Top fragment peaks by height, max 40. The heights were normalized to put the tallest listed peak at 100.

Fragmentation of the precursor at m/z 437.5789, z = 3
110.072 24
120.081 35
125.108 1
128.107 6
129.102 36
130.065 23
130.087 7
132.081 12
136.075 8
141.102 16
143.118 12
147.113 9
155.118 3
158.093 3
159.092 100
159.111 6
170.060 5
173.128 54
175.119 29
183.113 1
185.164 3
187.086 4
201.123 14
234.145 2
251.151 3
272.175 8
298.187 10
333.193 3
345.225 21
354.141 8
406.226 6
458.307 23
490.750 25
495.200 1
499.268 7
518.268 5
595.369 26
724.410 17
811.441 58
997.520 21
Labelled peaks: 175.119 y1, 345.225 y3, 458.307 y4, 595.369 y5, 298.187 y5++, 724.410 y6, 811.441 y7, 406.226 y7++, 997.520 y8, 499.268 y8++, 201.123 b2, 158.093 y1-NH3, 490.750 y8-NH3++, 183.113 b2-H2O, 173.128 a2, 251.151 int HL, 354.141 int SEH, 110.072 Imm-H, 159.092 Imm-W
Likeliest peptide: LSLWSEHLGLR
Assignment confidence: near certain
Elemental formula: C60H95N17O16
Monoisotopic mass: 1309.7143 Da
Error: +0.5 ppm
Intensity explained: 69%
Bond coverage: 8 of 10
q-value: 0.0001
Residues whose order the peaks leave open: L1-S2, G9-L10

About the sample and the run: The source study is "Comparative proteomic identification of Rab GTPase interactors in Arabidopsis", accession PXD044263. In terms of species, the sample is from Arabidopsis thaliana. Protease for the digest: trypsin. For these measurements the instrument was Q Exactive.